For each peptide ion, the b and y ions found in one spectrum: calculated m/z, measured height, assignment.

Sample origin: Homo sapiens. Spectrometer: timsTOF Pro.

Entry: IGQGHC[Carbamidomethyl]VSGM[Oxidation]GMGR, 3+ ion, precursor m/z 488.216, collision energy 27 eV
1) 376.679	793 (b7^2)
2) 420.195	143 (b8^2)
3) 420.202	622 (y4)
4) 550.734	1000 (b11^2)
5) 624.259	271 (y6)
6) 644.765	579 (b13^2)
7) 653.282	514 (b6)
8) 675.279	379 (y13^2)
9) 711.291	586 (y7)
10) 810.360	414 (y8)
11) 896.404	500 (b9)
12) 970.390	650 (y9)
13) 1043.440	622 (b10)
14) 1100.461	322 (b11)
15) 1164.471	271 (y11)

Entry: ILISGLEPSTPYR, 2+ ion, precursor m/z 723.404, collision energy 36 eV
1) 227.175	529 (b2)
2) 427.292	497 (b4)
3) 435.235	573 (y3)
4) 484.313	458 (b5)
5) 623.315	516 (y5)
6) 720.367	1000 (y6)
7) 726.440	561 (b7)
8) 849.410	580 (y7)
9) 962.494	280 (y8)
10) 1019.516	471 (y9)
11) 1106.548	248 (y10)
12) 1219.632	376 (y11)

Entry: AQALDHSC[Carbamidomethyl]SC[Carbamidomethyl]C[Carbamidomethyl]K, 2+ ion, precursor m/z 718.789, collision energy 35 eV
1) 271.140	353 (b3)
2) 307.143	237 (y2)
3) 384.224	322 (b4)
4) 467.174	424 (y3)
5) 499.251	549 (b5)
6) 554.206	567 (y4)
7) 636.310	679 (b6)
8) 714.237	424 (y5)
9) 723.342	558 (b7)
10) 801.269	1000 (y6)
11) 883.373	330 (b8)
12) 938.328	893 (y7)
13) 970.405	237 (b9)
14) 1053.355	919 (y8)
15) 1130.435	714 (b10)
16) 1166.439	371 (y9)
17) 1237.476	509 (y10)
18) 1290.466	170 (b11)

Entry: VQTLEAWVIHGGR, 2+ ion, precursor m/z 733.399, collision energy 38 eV
1) 329.182	632 (b3)
2) 426.221	892 (y4)
3) 442.266	470 (b4)
4) 539.305	584 (y5)
5) 571.309	621 (b5)
6) 638.373	1000 (y6)
7) 642.346	458 (b6)
8) 824.453	717 (y7)
9) 828.425	488 (b7)
10) 895.490	169 (y8)
11) 1024.532	596 (y9)
12) 1137.616	277 (y10)
13) 1238.664	163 (y11)

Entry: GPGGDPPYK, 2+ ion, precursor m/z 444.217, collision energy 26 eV
1) 407.229	521 (y3)
2) 481.204	473 (b6)
3) 504.282	629 (y4)
4) 578.257	1000 (b7)
5) 619.309	677 (y5)
6) 676.330	401 (y6)
7) 733.352	581 (y7)
8) 741.320	401 (b8)
9) 830.404	772 (y8)

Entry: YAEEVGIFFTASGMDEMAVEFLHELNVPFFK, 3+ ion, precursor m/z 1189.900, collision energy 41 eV
1) 364.150	648 (b3)
2) 493.193	559 (b4)
3) 538.302	510 (y4)
4) 592.261	538 (b5)
5) 649.283	559 (b6)
6) 762.367	1000 (b7)
7) 864.498	483 (y7)
8) 909.435	441 (b8)
9) 1056.504	793 (b9)
10) 1127.040	448 (y19^2)
11) 1170.556	662 (y20^2)
12) 1243.683	172 (y10)
13) 1256.598	552 (y22^2)
14) 1330.132	869 (y23^2)
15) 1403.666	993 (y24^2)
16) 1488.719	552 (y26^2)
17) 1538.253	476 (y27^2)